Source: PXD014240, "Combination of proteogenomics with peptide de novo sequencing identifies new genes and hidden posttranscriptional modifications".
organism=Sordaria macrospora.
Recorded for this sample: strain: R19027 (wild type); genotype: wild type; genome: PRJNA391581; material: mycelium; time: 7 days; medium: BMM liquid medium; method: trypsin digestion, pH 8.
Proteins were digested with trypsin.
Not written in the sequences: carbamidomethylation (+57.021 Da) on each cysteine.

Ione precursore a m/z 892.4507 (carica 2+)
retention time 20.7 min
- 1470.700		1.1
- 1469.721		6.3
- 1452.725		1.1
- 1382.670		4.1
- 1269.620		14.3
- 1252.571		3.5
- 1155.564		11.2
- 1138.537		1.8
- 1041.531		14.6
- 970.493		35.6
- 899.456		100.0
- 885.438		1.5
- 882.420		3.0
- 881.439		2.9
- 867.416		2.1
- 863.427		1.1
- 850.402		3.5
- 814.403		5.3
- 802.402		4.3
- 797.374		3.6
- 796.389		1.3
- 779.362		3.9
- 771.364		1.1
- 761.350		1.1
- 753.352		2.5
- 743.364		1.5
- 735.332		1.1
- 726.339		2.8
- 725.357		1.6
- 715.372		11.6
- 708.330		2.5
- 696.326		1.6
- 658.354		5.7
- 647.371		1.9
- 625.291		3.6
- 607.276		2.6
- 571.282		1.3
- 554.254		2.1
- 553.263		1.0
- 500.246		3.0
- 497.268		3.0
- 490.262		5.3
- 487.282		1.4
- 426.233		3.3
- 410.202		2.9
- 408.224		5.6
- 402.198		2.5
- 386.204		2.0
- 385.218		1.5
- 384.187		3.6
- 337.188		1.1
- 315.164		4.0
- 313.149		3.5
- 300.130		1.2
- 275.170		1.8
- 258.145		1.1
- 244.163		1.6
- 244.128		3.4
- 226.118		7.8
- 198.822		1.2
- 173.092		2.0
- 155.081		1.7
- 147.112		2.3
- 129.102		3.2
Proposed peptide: ATAASLNNAAPSGPASQQK [very strong]
Calculated mass: 1782.8860 Da; Share of listed intensity explained: 84%; Cleavages seen: 15 of 18; Measured neutral mass: 1782.887 Da; Stretches of unproven order: A1-T2, P14-A15, S16-Q17
Peak assignments:
m/z 129.102: y1-H2O
m/z 147.112: y1
m/z 155.081: b2-H2O
m/z 173.092: b2
m/z 226.118: b3-H2O
m/z 244.128: b3
m/z 258.145: y2-NH3
m/z 275.170: y2
m/z 300.130: int(NNA)
m/z 313.149: int(APSG)
m/z 315.164: b4
m/z 384.187: b5-H2O
m/z 385.218: y3-H2O
m/z 386.204: y3-NH3
m/z 402.198: b5
m/z 410.202: int(PSGPA)
m/z 490.262: y4
m/z 497.268: b6-H2O
m/z 658.354: y6
m/z 715.372: y7
m/z 725.357: b8-H2O
m/z 726.339: b8-NH3
m/z 743.364: b8
m/z 796.389: b9-H2O
m/z 797.374: b9-NH3
m/z 802.402: y8
m/z 814.403: b9
m/z 867.416: b10-H2O
m/z 881.439: y9-H2O
m/z 882.420: y9-NH3
m/z 885.438: b10
m/z 899.456: y9
m/z 970.493: y10
m/z 1041.531: y11
m/z 1138.537: y12-NH3
m/z 1155.564: y12
m/z 1252.571: y13-NH3
m/z 1269.620: y13
m/z 1452.725: y15-NH3
m/z 1469.721: y15